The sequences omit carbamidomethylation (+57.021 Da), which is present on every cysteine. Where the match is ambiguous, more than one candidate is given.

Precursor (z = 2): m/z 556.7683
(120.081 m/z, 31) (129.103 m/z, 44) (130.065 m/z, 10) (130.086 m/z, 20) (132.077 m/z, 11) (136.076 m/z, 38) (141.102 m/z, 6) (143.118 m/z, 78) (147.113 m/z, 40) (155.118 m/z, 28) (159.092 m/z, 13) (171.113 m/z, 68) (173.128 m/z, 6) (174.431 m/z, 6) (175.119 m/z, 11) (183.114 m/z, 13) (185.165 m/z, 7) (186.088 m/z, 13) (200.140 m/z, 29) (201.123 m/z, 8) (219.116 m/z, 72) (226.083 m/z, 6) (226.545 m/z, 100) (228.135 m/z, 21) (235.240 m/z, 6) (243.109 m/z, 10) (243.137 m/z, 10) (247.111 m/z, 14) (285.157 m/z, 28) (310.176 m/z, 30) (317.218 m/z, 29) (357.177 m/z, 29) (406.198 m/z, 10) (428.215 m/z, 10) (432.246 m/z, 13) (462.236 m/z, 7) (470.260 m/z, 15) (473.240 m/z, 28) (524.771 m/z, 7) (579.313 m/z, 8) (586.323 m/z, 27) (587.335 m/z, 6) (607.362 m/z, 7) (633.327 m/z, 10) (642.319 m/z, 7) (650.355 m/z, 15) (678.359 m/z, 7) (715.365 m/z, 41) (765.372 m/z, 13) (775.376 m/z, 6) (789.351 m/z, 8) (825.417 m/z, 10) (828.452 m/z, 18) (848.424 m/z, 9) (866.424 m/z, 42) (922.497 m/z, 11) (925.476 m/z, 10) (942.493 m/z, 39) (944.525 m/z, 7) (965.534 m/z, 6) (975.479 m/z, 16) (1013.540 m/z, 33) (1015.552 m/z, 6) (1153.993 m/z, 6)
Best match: M[+15.9949]VTDAFDGLK (confidence 99%)
Mods: oxidation on M1
Chemical formula: C48H77N11O17S
Precursor error: +0.1 ppm
Source protein: NAD-binding protein (FOMPIDRAFT_160588, S8FYR4)
Residues: 260-269
Precursor neutral mass: 1111.522 Da
Order not shown by the fragments: M1-V2, G8-L9
Fragment annotation:
| m/z | ion |
|---|---|
| 120.08 | imm F |
| 129.10 | y1-H2O |
| 130.09 | y1-NH3 |
| 147.11 | y1 |
| 183.11 | b2-CH4SO |
| 219.12 | a2 |
| 247.11 | b2 |
| 317.22 | y3 |
| 432.25 | y4 |
| 524.77 | precursor-CH4SO^2 |
| 579.31 | y5 |
| 633.33 | y6-NH3 |
| 650.36 | y6 |
| 765.37 | y7 |
| 866.42 | y8 |
Further peaks fit a co-eluting peptide: VANIEIYYK (2+, m/z 556.80): b2 171.11, b3 285.16, y2 310.18, y3 473.24, y4 586.32, y5 715.37, y6 828.45, y7 942.49

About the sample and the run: The sample analysed here came from Fomitopsis pinicola. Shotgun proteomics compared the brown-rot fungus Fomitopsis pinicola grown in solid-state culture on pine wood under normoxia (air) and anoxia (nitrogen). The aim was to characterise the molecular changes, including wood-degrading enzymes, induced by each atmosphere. Proteins were digested with trypsin. Instrument of acquisition: Orbitrap Exploris 480.